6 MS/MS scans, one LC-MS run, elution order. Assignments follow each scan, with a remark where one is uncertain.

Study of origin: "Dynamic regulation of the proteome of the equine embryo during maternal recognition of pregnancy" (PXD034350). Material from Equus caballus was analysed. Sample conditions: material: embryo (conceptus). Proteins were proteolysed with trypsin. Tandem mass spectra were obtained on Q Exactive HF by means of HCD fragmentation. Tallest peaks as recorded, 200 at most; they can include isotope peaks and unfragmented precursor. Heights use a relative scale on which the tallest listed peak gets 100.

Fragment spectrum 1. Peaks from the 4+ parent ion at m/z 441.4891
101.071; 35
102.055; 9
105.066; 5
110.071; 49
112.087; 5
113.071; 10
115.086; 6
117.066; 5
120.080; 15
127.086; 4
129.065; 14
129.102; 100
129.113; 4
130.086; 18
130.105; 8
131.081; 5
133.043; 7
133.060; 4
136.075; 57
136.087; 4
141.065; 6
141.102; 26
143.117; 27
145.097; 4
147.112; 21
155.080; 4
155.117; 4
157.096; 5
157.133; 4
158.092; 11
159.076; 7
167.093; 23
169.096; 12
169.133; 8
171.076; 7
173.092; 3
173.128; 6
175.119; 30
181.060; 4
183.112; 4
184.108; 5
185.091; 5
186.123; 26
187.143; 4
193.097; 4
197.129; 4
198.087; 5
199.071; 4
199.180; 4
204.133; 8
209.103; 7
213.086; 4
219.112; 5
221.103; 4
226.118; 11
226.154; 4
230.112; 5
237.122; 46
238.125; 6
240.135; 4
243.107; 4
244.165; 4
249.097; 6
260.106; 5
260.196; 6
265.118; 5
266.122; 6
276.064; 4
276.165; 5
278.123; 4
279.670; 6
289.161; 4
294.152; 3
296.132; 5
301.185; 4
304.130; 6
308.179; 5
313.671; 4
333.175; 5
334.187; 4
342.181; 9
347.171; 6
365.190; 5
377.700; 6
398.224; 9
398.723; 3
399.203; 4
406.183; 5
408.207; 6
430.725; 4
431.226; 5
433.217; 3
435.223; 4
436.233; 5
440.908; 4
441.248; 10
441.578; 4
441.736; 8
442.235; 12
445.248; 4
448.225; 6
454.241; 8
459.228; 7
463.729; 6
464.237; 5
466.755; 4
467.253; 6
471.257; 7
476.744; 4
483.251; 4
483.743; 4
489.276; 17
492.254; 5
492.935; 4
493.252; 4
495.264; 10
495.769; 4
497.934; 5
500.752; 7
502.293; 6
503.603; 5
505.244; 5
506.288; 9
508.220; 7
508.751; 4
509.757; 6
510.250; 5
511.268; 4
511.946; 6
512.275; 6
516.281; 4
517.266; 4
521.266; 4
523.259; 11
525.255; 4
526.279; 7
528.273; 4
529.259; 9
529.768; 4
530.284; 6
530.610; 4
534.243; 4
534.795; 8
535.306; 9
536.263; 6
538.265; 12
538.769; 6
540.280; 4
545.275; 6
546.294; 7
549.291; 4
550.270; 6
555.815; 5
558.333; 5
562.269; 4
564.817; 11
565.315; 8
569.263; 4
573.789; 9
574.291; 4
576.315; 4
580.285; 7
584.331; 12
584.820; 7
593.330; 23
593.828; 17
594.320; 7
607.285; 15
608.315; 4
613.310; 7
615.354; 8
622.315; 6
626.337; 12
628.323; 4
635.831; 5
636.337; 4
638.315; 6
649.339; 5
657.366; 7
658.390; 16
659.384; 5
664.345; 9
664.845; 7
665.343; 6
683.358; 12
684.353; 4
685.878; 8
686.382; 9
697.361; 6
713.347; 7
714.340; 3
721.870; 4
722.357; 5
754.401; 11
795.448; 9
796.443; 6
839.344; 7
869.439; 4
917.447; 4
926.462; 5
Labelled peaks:
147.112,y1
260.196,y2
502.293,y4
301.185,y5++
658.390,y6
795.448,y7
398.224,y7++
495.264,y8++
593.330,y10++
657.366,y11++
685.878,y12++
511.946,y13+++
129.065,b2
230.112,b3
459.228,b13+++
129.102,y1-H2O
130.086,y1-NH3
584.331,y5-NH3
584.820,y10-NH3++
622.315,b12-H2O++
101.071,a2
294.152,int(HGV)
684.353,int(PVH(cam)HGV)
110.071,immonium H
136.075,immonium Y
130.105,y1-H2O 13C
398.723,y7++ 13C
495.769,y8++ 13C
593.828,y10++ 13C
686.382,y12++ 13C
Match: GATYGKPVH(cam)HGVNQLK (fairly high, 85%)

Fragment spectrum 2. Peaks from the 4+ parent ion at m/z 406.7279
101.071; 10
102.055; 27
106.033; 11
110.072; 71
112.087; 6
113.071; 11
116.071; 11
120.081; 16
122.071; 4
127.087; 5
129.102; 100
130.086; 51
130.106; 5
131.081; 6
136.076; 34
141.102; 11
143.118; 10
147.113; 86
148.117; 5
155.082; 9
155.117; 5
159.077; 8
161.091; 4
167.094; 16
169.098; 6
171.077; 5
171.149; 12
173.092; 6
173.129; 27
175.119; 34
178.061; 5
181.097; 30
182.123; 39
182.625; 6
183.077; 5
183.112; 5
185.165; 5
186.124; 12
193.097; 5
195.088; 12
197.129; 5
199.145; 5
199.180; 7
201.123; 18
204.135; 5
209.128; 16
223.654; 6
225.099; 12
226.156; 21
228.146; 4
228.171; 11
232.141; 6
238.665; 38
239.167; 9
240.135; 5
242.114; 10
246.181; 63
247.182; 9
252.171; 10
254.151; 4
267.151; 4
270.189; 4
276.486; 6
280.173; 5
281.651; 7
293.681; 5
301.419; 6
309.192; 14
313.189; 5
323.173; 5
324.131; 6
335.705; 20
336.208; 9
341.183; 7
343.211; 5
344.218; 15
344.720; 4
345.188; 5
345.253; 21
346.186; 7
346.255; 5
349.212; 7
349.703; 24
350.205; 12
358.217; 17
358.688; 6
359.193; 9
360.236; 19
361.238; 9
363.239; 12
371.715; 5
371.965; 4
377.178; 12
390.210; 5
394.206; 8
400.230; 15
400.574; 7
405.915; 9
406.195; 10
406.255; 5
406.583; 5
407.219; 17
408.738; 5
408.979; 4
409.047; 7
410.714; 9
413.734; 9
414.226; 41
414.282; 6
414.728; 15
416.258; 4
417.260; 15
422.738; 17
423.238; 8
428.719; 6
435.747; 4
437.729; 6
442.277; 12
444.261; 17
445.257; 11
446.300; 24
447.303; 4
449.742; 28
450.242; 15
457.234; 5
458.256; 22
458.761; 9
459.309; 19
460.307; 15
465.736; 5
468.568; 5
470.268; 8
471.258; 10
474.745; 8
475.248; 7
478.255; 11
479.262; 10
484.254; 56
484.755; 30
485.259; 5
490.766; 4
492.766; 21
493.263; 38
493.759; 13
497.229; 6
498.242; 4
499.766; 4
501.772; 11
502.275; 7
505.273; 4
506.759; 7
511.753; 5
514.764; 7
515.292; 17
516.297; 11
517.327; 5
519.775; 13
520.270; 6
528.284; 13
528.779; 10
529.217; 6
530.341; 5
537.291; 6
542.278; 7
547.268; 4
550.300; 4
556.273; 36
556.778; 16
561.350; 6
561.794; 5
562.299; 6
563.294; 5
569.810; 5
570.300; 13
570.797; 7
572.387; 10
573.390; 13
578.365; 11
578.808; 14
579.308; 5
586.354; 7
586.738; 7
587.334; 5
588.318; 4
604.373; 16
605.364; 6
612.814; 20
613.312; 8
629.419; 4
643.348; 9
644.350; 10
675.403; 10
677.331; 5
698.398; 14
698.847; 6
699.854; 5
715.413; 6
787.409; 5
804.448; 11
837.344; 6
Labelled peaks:
147.113,y1
246.181,y2
345.253,y3
173.129,y3++
446.300,y4
223.654,y4++
517.327,y5
604.373,y6
675.403,y7
804.448,y8
471.258,y9++
499.766,y10++
186.124,b1
414.226,b3
493.263,b14+++
129.102,y1-H2O
130.086,y1-NH3
228.171,y2-H2O
586.354,y6-H2O
587.334,y6-NH3
293.681,y6-H2O++
787.409,y8-NH3
490.766,y10-H2O++
501.772,b9-H2O++
324.131,int(GHE)
359.193,int(SATV)
102.055,immonium E
110.072,immonium H
130.106,y1-H2O 13C
148.117,y1 13C
247.182,y2 13C
346.255,y3 13C
447.303,y4 13C
502.275,b9-H2O++ 13C
Match: (cam)-KPMVLGHEASATVVK (medium, 65%)

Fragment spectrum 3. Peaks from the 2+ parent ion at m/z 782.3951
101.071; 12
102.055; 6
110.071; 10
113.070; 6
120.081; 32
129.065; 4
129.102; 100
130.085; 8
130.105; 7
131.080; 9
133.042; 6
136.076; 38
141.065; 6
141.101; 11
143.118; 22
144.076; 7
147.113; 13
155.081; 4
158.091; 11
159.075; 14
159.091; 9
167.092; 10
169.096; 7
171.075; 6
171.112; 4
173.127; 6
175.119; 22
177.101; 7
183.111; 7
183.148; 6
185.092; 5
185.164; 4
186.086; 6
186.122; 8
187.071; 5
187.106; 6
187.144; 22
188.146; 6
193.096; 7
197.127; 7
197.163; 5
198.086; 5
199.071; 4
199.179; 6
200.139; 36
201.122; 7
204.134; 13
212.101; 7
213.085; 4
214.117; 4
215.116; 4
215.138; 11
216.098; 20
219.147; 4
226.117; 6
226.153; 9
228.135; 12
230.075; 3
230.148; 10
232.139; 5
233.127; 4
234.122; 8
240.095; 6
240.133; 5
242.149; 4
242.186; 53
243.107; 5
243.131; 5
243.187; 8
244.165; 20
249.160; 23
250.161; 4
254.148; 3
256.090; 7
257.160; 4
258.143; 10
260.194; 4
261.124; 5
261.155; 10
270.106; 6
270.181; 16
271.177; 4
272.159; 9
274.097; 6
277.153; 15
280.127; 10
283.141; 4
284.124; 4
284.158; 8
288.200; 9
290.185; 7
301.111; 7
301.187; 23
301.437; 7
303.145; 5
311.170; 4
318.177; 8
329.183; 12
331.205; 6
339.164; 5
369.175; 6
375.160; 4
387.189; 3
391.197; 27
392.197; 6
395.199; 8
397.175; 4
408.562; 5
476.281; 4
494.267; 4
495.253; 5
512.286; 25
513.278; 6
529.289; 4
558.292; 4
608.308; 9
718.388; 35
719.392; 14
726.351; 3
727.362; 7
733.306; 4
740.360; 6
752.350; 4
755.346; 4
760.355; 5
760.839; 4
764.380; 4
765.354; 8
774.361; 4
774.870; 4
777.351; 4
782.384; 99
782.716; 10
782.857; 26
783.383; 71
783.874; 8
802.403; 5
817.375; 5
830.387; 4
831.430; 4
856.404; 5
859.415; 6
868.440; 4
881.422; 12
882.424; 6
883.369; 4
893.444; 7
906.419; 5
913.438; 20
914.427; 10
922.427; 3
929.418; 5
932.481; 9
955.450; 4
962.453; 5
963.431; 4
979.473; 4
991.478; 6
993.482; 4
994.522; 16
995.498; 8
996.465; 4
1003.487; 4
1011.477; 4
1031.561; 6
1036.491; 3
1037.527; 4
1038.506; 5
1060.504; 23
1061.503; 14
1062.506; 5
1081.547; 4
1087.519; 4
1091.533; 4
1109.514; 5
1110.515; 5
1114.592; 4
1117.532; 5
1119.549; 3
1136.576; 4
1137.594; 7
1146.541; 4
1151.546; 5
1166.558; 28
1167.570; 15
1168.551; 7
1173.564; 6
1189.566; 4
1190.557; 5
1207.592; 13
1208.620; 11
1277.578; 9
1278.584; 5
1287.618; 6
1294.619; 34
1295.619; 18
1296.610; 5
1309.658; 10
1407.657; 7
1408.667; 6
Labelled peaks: none
Match: no confident match

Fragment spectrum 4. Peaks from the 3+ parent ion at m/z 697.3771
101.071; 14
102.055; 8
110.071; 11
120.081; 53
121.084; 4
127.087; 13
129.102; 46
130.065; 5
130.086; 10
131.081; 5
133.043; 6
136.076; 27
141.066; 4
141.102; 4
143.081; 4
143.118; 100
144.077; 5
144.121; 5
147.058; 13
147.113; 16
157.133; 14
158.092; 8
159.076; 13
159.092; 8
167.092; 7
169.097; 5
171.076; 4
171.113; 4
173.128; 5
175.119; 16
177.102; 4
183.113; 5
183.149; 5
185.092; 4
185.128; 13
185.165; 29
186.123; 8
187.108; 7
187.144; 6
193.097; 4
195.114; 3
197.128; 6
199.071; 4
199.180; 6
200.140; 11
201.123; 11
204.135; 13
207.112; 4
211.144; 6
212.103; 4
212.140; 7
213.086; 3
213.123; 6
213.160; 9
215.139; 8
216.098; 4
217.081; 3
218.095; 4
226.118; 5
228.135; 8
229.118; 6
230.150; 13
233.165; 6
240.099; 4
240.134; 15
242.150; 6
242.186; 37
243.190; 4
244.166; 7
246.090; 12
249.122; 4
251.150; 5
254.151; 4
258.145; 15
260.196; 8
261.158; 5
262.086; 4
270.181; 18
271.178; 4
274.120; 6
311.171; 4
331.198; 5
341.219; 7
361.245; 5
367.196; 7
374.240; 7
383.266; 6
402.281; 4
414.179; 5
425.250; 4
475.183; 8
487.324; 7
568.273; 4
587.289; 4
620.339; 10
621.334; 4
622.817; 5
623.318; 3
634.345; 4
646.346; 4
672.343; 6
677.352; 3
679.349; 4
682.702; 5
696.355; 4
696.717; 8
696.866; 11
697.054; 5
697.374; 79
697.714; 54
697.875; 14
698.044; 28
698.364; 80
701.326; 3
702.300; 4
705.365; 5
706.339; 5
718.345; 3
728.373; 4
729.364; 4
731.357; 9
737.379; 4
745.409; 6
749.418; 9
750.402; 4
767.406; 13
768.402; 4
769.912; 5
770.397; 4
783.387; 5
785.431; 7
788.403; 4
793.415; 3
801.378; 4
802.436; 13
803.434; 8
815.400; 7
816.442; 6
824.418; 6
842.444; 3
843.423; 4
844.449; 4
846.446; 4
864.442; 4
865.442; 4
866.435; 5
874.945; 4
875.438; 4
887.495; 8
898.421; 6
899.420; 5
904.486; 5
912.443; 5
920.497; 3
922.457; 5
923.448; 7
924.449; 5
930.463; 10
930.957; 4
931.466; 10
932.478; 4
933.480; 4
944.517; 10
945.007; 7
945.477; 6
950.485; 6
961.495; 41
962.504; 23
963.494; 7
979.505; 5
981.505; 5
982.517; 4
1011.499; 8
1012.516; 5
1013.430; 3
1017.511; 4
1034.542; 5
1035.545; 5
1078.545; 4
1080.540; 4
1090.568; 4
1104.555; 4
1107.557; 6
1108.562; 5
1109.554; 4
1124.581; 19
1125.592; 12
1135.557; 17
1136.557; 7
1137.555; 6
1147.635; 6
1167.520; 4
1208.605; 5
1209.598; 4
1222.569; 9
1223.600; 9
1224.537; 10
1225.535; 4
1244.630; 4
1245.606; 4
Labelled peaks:
147.113,y1
260.196,y2
361.245,y3
979.505,y8
1244.630,y10
622.817,y10++
793.415,y13++
874.945,y14++
213.160,b2
341.219,b3
129.102,y1-H2O
130.086,y1-NH3
242.186,y2-H2O
961.495,y8-H2O
866.435,y14-NH3++
930.463,y15-NH3++
1208.605,b10-NH3
963.494,b16-NH3++
185.165,a2
101.071,immonium Q
102.055,immonium E
110.071,immonium H
120.081,immonium F
136.076,immonium Y
121.084,immonium F 13C
243.190,y2-H2O 13C
623.318,y10++ 13C
930.957,y15-NH3++ 13C
962.504,y8-H2O 13C
Match: VIQYIDLHQDEFVQTLK selected as M+1 (fairly high, 90%)

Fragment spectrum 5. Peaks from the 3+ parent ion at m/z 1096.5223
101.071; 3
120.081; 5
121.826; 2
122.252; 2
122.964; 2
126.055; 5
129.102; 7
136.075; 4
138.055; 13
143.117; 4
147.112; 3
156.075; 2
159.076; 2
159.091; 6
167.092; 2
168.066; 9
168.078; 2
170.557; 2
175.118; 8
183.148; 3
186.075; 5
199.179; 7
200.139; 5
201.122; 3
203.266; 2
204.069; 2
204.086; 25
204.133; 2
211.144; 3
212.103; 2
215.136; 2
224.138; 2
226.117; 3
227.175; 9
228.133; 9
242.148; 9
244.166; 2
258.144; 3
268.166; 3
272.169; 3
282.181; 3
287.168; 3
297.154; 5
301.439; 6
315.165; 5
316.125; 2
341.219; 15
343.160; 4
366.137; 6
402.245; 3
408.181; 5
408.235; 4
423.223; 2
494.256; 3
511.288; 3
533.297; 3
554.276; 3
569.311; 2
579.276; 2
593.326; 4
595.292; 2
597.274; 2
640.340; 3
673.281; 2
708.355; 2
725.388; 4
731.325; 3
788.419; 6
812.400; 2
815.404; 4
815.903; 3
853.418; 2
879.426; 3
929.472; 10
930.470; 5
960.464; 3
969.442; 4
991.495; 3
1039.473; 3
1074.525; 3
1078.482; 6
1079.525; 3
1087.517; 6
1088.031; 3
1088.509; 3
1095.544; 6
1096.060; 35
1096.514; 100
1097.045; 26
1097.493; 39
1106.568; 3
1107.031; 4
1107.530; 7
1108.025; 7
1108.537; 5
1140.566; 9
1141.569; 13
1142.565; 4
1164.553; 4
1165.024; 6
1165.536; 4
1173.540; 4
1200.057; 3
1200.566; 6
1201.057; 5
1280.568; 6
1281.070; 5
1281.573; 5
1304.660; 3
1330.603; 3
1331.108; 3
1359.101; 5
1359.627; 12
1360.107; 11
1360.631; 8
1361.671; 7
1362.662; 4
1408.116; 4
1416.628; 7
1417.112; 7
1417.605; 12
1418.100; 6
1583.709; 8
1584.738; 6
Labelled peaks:
175.118,y1
402.245,y3
725.388,y6
929.472,y8
1140.566,y10
815.404,y14++
1107.031,y19++
1164.553,y20++
1200.057,y21++
1330.603,y23++
1359.101,y24++
1416.628,y25++
227.175,b2
341.219,b3
708.355,y6-NH3
1408.116,y25-NH3++
199.179,a2
343.160,int(NLD)
423.223,int(PPEV)
101.071,immonium Q
120.081,immonium F
136.075,immonium Y
815.903,y14++ 13C
930.470,y8 13C
1107.530,y19++ 13C
1108.025,y19++ 13C2
1141.569,y10 13C
1142.565,y10 13C2
1200.566,y21++ 13C
1201.057,y21++ 13C2
1331.108,y23++ 13C
Match: LLNLDGTC(cam)ADSYSFVFARDPNGFPPEVQR selected as M+2 (medium, 80%); else LLNLDGTC(cam)ADSYSFVFARDPN(deam)GFPPEVQR selected as M+1 (very low, 15%)

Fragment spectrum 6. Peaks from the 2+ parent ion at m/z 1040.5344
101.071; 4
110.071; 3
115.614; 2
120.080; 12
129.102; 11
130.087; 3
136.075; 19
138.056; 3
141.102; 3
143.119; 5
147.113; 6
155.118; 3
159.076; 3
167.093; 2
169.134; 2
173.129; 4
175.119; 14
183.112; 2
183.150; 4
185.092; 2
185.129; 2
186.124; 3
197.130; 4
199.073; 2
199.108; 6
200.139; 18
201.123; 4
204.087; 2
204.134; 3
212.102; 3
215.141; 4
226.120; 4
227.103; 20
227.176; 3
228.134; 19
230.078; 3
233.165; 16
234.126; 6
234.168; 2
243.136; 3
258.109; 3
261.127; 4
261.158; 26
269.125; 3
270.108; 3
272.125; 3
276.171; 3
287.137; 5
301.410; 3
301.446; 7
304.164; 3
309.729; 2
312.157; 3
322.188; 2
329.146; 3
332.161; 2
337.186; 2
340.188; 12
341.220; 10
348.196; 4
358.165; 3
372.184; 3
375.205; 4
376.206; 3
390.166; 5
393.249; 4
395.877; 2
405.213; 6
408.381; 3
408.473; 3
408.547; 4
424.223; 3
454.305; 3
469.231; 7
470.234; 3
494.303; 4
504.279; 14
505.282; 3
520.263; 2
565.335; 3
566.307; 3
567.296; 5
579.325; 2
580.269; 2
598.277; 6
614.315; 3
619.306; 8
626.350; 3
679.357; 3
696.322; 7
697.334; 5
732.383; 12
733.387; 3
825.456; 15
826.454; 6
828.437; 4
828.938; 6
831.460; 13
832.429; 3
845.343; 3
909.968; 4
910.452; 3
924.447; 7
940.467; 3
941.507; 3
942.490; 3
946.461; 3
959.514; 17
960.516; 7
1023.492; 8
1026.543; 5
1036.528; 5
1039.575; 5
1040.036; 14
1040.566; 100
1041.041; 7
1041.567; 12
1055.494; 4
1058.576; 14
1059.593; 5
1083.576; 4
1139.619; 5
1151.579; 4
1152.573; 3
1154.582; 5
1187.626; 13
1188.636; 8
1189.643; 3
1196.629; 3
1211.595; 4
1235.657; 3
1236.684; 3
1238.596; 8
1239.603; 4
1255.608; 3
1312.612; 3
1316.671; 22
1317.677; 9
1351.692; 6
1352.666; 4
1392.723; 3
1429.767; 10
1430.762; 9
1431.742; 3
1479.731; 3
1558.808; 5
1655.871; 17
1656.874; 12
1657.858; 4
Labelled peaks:
175.119,y1
304.164,y2
405.213,y3
504.279,y4
619.306,y5
732.383,y6
831.460,y7
959.514,y8
1058.576,y9
1187.626,y10
1316.671,y11
1429.767,y12
1558.808,y13
1655.871,y14
828.437,y14++
909.968,y15++
261.158,b2
424.223,b3
287.137,y2-NH3
941.507,y8-H2O
942.490,y8-NH3
233.165,a2
1040.036,precursor++
173.129,int(VT-CO)
183.112,int(VT-H2O)
199.108,int(PE-CO)
200.139,int(VQ-CO)
201.123,int(VT)
215.141,int(EI-CO)
227.103,int(PE)
228.134,int(VQ)
243.136,int(EI)
340.188,int(PEI)
341.220,int(QVL)
390.166,int(YPE)
469.231,int(PEIE)
598.277,int(PEIEE)
101.071,immonium Q
120.080,immonium F
136.075,immonium Y
234.168,a2 13C
470.234,int(PEIE) 13C
505.282,y4 13C
733.387,y6 13C
828.938,y14++ 13C
960.516,y8 13C
1188.636,y10 13C
1189.643,y10 13C2
1317.677,y11 13C
1430.762,y12 13C
1656.874,y14 13C
Match: IFYPEIEEVQVLDVTER selected as M+1 (high, 99%)